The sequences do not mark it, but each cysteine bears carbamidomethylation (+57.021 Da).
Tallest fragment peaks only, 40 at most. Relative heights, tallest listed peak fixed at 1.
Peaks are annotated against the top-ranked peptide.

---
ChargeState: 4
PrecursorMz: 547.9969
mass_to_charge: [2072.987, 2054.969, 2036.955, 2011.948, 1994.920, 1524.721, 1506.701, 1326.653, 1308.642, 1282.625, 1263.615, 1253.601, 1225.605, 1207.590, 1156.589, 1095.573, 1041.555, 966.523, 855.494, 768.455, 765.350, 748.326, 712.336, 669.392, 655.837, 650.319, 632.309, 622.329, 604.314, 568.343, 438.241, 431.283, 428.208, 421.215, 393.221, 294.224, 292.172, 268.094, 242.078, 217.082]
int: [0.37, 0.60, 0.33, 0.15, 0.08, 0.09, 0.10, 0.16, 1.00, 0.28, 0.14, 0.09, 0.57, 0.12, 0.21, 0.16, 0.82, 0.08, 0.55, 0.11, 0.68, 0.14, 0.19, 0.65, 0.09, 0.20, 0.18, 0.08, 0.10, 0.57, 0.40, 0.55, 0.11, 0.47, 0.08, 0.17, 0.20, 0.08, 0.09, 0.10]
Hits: no reliable match

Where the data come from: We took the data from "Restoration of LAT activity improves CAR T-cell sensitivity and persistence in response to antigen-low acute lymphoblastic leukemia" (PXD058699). Sample species: Homo sapiens. The peptides come from proteins digested with trypsin. Mass spectrometer: Q Exactive HF-X. Peaks come from MaxQuant's processed lists, in which most multiply charged fragments are given as 1+.